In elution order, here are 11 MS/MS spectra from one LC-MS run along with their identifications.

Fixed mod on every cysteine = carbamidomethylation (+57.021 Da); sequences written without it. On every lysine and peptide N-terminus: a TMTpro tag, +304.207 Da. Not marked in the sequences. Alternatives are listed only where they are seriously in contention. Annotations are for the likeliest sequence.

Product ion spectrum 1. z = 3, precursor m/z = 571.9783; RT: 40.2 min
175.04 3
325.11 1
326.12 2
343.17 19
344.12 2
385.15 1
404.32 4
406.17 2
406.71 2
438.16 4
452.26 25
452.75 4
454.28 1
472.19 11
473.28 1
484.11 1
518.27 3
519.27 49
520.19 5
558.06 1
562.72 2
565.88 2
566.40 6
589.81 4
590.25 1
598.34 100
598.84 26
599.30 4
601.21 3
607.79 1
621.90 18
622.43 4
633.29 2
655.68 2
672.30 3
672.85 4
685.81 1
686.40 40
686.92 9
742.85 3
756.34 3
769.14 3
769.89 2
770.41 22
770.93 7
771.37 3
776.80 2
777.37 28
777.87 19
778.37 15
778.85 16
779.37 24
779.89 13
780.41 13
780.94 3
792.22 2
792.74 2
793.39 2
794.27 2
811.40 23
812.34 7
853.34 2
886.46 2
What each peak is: y1 +R = 175.04 | y3 +PA = 343.17 | y4 +E = 472.19 | y5 +E = 601.21 | y7 +PI = 811.40 | y7²⁺ = 406.17 | y11²⁺ = 598.34 | b1 +V = 404.32 | b2 +D = 519.27 | b3 +N = 633.29 | b6²⁺ +GGR = 452.26 | b9²⁺ +PIE = 621.90 | b10²⁺ +E = 686.40 | b12²⁺ +PA = 770.41 | y7-H2O = 793.39 | b4-H2O = 672.30 | b6-NH3 = 886.46 | y4 isotope = 473.28 | b2 isotope = 520.19 | y7 isotope = 812.34
Potential peptides:
#1 VDNGGRPIEEPAR (almost certain)

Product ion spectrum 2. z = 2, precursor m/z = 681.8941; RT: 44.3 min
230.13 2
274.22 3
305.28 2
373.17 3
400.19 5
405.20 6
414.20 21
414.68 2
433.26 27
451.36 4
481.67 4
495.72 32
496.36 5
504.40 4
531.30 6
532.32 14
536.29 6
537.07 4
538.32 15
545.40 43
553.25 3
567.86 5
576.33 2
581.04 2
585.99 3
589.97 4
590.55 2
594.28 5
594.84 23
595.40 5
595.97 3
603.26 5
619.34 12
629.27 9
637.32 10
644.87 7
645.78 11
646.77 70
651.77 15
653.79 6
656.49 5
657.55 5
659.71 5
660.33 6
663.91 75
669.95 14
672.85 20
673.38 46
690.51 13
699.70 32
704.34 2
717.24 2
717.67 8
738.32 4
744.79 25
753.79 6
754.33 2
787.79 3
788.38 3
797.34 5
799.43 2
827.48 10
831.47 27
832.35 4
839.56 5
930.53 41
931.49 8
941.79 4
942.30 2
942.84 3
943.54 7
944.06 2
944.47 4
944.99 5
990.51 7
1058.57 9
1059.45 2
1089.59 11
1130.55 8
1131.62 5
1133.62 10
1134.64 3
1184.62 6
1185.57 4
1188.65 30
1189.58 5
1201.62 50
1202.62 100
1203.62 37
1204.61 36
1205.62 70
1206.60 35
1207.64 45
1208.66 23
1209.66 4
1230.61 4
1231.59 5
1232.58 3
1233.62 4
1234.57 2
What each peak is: y2 +VR = 274.22 | y3 +V = 373.17 | y4 +Y = 536.29 | y5 +H = 673.38 | y7 +SA = 831.47 | y8 +V = 930.53 | b1 +Q = 433.26 | b2 +V = 532.32 | b3 +S = 619.34 | b4 +A = 690.51 | b5 +H = 827.48 | b5²⁺ = 414.20 | b6 +Y = 990.51 | b6²⁺ = 495.72 | b7 +V = 1089.59 | b7²⁺ = 545.40 | b8 +V = 1188.65 | b8²⁺ = 594.84 | a2 = 504.40 | a5 = 799.43 | p-H2O²⁺ = 672.85 | y7 isotope = 832.35 | y8 isotope = 931.49 | b8 isotope = 1189.58
Potential peptides:
#1 QVSAHYVVR (almost certain)

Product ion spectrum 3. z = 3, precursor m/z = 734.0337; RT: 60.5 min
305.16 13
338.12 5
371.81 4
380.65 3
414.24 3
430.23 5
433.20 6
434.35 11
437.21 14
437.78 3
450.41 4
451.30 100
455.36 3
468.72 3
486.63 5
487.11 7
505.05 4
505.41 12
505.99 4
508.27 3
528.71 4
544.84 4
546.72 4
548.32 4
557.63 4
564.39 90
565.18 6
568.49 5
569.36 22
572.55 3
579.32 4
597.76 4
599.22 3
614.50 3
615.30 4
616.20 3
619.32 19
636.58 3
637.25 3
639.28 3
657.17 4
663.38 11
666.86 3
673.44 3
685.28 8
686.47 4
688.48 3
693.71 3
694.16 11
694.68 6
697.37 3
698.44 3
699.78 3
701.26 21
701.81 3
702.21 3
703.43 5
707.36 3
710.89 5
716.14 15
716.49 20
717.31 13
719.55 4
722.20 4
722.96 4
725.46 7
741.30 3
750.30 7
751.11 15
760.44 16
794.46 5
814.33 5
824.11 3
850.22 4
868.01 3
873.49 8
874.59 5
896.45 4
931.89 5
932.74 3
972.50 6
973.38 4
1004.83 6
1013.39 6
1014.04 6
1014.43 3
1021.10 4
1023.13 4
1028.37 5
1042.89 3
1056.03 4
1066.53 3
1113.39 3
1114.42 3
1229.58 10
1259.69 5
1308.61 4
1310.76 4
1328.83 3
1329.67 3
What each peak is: y2 +YR = 338.12 | y5 +SM[+15.9949]E = 701.26 | y6 +I = 814.33 | y8²⁺ +NQ = 528.71 | b1 +E = 434.35 | b4 +PTQ = 760.44 | b5 +I = 873.49 | b5²⁺ = 437.21 | b6 +V = 972.50 | b10²⁺ = 694.16 | b5 isotope = 874.59 | b6 isotope = 973.38
Potential peptides:
#1 EPTQIVDGNQISM[+15.9949]EYR (highly likely)

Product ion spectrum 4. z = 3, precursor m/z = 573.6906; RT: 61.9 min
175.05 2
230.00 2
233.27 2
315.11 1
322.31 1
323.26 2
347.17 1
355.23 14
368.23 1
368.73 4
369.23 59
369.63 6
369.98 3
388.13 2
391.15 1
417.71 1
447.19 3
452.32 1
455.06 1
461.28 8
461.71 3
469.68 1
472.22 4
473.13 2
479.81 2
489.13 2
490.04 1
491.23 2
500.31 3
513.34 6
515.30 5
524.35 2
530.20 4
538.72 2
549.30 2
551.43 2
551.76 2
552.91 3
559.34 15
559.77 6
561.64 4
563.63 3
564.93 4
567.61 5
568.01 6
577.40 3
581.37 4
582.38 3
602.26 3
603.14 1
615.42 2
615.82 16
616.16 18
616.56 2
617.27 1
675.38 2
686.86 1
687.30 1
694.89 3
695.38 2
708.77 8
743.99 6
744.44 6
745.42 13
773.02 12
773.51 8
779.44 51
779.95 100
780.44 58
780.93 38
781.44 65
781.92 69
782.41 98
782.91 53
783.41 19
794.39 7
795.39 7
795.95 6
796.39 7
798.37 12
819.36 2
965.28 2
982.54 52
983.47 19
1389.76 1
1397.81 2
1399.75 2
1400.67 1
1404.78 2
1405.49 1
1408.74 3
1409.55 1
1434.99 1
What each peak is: y4 = 602.26 | y6 +PV = 798.37 | y8 +PS = 982.54 | b1²⁺ +K = 369.23 | b3²⁺ +PS = 461.28 | b5²⁺ +PV = 559.34 | b6²⁺ +L = 616.16 | b8²⁺ +WQ = 773.02 | y3-NH3 = 472.22 | y4 isotope = 603.14 | y8 isotope = 983.47
Potential peptides:
#1 KPSPVLWQR (almost certain)

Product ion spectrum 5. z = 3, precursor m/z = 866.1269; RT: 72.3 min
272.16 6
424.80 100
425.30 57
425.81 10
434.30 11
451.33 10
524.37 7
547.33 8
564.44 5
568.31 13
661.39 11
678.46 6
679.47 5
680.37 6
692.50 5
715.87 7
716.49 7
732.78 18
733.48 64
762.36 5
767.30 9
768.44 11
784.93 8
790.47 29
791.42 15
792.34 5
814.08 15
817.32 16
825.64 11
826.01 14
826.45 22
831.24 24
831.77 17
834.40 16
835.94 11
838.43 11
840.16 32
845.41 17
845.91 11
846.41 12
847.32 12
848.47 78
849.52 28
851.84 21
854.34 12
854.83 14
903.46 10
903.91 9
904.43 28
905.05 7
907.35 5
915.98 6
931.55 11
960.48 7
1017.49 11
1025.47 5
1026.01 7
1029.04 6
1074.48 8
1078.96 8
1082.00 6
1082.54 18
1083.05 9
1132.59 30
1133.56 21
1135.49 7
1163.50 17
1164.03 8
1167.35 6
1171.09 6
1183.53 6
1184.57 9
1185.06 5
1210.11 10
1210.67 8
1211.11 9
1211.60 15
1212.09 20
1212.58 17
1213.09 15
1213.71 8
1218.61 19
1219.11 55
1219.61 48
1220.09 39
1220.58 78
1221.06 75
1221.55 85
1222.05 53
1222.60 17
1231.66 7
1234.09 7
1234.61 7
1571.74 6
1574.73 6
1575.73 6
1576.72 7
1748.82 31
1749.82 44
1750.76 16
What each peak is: y2 +PR = 272.16 | y5 +HIR = 678.46 | y7 +GL = 848.47 | y7²⁺ = 424.80 | y10 +TAD = 1135.49 | y10²⁺ = 568.31 | y13²⁺ +VTE = 732.78 | y17²⁺ = 904.43 | y19²⁺ +NE = 1025.47 | y20²⁺ +I = 1082.54 | b1 +E = 434.30 | b2 +I = 547.33 | b3 +N = 661.39 | b6 +ELG = 960.48 | b7 +G = 1017.49 | b8 +D = 1132.59 | b9 +V = 1231.66 | b13²⁺ = 817.32 | b14 +D = 1748.82 | b19²⁺ = 1163.50 | b20²⁺ +P = 1212.09 | y4-NH3 = 524.37 | y16-H2O²⁺ = 838.43 | b4 or y14²⁺ = 790.47 | b5 or b15²⁺ = 903.46 | y7 isotope = 849.52 | b8 isotope = 1133.56
Potential peptides:
#1 EINELGGDVTETADGLHIRPR (almost certain)

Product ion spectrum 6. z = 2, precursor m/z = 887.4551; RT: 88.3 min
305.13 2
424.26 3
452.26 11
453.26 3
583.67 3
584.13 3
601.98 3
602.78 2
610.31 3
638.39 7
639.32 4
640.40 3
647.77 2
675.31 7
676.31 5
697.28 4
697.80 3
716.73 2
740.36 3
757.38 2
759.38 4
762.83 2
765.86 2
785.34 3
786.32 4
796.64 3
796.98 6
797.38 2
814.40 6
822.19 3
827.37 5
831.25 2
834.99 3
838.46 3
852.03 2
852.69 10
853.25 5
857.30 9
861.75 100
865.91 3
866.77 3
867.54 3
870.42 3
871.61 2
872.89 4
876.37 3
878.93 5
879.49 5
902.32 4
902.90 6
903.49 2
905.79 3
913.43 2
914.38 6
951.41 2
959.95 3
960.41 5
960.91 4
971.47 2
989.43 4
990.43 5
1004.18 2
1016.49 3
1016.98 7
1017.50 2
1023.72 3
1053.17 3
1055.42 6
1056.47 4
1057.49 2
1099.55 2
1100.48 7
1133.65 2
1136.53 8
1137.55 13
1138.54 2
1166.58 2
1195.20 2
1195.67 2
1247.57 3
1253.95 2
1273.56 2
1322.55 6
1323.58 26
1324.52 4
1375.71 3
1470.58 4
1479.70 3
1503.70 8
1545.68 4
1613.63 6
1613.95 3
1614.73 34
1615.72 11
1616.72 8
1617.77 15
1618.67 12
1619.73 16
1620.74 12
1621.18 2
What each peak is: y6 = 675.31 | y9 +QGE = 989.43 | y10 +F = 1136.53 | y11 +W = 1322.55 | b1 +F = 452.26 | b2 +W = 638.39 | b3 +F = 785.34 | b4 +Q = 913.43 | b6 +GE = 1099.55 | y7-H2O = 786.32 | y9-H2O = 971.47 | a1 = 424.26 | a2 = 610.31 | a3 = 757.38 | b1 isotope = 453.26 | b2 isotope = 639.32
Potential peptides:
#1 FWFQGEFQGAPR (highly likely)

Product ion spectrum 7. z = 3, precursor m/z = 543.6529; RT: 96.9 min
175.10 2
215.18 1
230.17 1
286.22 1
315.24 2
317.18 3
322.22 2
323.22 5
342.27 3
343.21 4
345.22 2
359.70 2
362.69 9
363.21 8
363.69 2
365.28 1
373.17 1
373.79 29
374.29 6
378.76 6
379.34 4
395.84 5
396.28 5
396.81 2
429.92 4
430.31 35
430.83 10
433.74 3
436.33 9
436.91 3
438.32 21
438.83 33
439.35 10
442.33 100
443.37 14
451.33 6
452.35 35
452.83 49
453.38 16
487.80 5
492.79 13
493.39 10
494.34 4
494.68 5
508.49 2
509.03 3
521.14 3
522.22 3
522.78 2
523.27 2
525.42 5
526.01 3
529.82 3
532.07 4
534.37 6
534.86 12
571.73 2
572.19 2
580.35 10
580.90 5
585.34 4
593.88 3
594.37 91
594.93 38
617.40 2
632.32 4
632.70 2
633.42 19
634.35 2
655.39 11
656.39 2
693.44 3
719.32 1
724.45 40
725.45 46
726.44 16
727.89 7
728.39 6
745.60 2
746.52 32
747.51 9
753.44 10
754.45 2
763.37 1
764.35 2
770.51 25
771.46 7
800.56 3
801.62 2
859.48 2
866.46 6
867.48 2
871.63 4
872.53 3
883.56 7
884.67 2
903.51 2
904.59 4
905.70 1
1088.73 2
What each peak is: y4 = 442.33 | y6 +NV = 655.39 | y7 +D = 770.51 | y8 +L = 883.56 | b3 +AAW = 633.42 | b4 +L = 746.52 | b4²⁺ = 373.79 | b6²⁺ +LD = 487.80 | b8²⁺ +NV = 594.37 | y7-NH3 = 753.44 | b5²⁺ or b2-NH3 = 430.31 | y4 isotope = 443.37 | b3 isotope = 634.35 | y6 isotope = 656.39 | b4 isotope = 747.51 | y7-NH3 isotope = 754.45 | y7 isotope = 771.46 | y8 isotope = 884.67
Potential peptides:
#1 AAWLLDNVPGLR (almost certain)

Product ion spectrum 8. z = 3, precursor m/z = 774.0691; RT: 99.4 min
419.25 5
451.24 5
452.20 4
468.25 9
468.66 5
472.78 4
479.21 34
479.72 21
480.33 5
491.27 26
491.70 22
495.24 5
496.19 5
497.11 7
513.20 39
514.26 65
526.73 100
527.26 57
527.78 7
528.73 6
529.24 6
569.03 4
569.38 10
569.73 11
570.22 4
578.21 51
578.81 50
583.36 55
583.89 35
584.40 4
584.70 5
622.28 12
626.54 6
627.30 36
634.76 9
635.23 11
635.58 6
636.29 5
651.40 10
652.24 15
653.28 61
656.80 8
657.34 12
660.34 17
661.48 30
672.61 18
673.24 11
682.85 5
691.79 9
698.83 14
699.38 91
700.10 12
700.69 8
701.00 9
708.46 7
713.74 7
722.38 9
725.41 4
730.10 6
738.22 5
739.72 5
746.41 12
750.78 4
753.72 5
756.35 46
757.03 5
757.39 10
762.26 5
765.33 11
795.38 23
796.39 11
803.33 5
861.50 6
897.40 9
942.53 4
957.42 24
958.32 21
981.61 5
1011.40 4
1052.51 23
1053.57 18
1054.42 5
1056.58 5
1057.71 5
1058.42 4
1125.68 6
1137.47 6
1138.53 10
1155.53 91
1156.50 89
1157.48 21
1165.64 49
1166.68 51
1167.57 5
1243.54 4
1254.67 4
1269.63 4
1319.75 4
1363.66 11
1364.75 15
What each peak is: y3 +FPR = 419.25 | y6 +PDD = 746.41 | y7 +G = 803.33 | y9 +PG = 957.42 | y9²⁺ = 479.21 | y10 +T = 1058.42 | y11 +P = 1155.53 | y11²⁺ = 578.21 | y12²⁺ +L = 635.23 | b4 = 795.38 | b5 +W = 981.61 | b5²⁺ = 491.27 | b6 +A = 1052.51 | b7 +L = 1165.64 | b9 +PT = 1363.66 | y11-NH3 = 1138.53 | y11-H2O²⁺ = 569.38 | b4 isotope = 796.39 | b6 isotope = 1053.57
Potential peptides:
#1 LYDVWALPTPGGPDDFPR (almost certain)

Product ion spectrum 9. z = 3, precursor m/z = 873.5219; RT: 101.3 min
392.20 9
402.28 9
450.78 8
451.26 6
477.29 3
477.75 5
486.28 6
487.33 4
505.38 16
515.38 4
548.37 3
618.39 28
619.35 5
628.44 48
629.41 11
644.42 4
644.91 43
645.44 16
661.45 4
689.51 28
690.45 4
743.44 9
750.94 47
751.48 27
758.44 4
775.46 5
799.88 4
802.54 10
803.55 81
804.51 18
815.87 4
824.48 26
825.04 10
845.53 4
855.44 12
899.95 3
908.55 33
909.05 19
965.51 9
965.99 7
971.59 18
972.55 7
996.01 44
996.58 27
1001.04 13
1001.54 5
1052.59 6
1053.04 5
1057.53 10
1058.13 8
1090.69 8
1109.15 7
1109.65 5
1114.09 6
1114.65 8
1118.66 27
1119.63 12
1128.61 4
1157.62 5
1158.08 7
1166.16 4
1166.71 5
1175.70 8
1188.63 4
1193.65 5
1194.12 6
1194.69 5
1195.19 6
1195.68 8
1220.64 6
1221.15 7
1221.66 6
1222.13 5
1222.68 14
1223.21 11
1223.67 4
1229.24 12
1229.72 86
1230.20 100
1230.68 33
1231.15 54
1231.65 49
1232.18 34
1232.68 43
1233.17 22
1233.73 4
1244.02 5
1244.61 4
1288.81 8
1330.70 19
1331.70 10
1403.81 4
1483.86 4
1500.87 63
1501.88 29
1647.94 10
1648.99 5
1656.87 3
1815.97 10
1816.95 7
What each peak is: y3 +NLR = 402.28 | y4 +I = 515.38 | y5 +I = 628.44 | y6 +D = 743.44 | y7 +K = 1175.70 | y8 +I = 1288.81 | y8²⁺ = 644.91 | y9 +D = 1403.81 | y10 +P = 1500.87 | y10²⁺ = 750.94 | y11 +F = 1647.94 | y11²⁺ = 824.48 | y13 +PA = 1815.97 | y13²⁺ = 908.55 | y14²⁺ +N = 965.51 | y15²⁺ +A = 1001.04 | y16²⁺ +L = 1057.53 | y17²⁺ +I = 1114.09 | b1 +S = 392.20 | b2 +I = 505.38 | b3 +L = 618.39 | b4 +A = 689.51 | b5 +N = 803.55 | b6²⁺ +P = 450.78 | b7 +A = 971.59 | b8 +F = 1118.66 | b10 +PD = 1330.70 | b13²⁺ +IKD = 996.01 | b14²⁺ +I = 1052.59 | b15²⁺ +I = 1109.15 | b16²⁺ +N = 1166.16 | b17²⁺ +L = 1222.68 | y10-NH3 = 1483.86 | a2 = 477.29 | a4 = 661.45 | a5 = 775.46 | a8 = 1090.69 | b3 isotope = 619.35 | y5 isotope = 629.41 | b4 isotope = 690.45 | b5 isotope = 804.51 | b7 isotope = 972.55 | b8 isotope = 1119.63 | b10 isotope = 1331.70 | y10 isotope = 1501.88 | y11 isotope = 1648.99 | y13 isotope = 1816.95
Potential peptides:
#1 SILANPAFPDIKDIINLR (almost certain)

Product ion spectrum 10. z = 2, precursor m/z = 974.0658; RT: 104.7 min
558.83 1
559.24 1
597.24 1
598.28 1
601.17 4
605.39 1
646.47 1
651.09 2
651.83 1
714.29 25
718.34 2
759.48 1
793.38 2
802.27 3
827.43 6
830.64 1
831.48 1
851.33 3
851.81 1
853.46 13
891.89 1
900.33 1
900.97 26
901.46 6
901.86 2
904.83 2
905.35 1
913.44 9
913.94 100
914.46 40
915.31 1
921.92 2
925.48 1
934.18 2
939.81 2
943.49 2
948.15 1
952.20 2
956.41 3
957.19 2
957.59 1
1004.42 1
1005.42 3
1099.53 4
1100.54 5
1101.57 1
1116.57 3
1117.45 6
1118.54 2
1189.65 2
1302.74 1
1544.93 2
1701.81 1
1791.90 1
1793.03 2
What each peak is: y10 = 1117.45 | y10-H2O = 1099.53 | y10-NH3 = 1100.54 | y10-NH3 isotope = 1101.57 | y10 isotope = 1118.54
Potential peptides:
#1 VLELALPDFVNVTGR (highly likely)

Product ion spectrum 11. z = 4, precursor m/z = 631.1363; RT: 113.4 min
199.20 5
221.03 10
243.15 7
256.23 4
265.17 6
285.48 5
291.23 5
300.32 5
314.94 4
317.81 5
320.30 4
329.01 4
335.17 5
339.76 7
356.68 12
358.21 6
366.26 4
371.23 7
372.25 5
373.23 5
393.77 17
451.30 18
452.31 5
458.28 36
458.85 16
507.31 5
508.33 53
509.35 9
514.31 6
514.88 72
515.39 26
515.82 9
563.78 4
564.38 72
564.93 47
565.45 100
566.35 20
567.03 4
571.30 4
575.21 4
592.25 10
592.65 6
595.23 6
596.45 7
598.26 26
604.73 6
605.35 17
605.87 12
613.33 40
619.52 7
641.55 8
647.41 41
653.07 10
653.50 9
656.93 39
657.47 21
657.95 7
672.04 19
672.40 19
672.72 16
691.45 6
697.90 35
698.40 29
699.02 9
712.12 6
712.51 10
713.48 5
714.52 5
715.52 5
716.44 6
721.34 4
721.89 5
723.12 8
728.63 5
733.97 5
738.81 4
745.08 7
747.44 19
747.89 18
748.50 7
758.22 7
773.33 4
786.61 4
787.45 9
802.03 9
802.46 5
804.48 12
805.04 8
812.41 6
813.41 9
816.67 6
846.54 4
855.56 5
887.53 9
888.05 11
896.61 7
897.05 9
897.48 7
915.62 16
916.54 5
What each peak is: y1 +K = 451.30 | y2 +G = 508.33 | y3 +G = 565.45 | y4 +F = 712.51 | y4²⁺ = 356.68 | y5 +T = 813.41 | y9²⁺ = 605.35 | y11²⁺ +NA = 697.90 | y12²⁺ +V = 747.44 | b4 = 715.52 | b5 +A = 786.61 | b6 +E = 915.62 | b7²⁺ +L = 514.88 | b8²⁺ +V = 564.38 | b10²⁺ +NA = 656.93 | a6 = 887.53 | y1 isotope = 452.31 | y2 isotope = 509.35 | y3 isotope = 566.35 | y4 isotope = 713.48 | b6 isotope = 916.54
Potential peptides:
#1 LLALAELVNAPVVTTFGGK (almost certain)

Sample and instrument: Organism: Streptomyces formicae. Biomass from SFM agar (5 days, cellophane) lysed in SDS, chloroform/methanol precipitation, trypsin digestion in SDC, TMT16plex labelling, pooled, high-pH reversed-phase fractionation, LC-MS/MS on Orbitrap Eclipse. Recorded for this sample: material: whole-cell biomass; medium: SFM agar; time: 5 days growth. Protein cleavage by trypsin. Mass spectrometer: Orbitrap Eclipse. Fragmentation method: CID. Fragment m/z values are accurate only to about 0.5.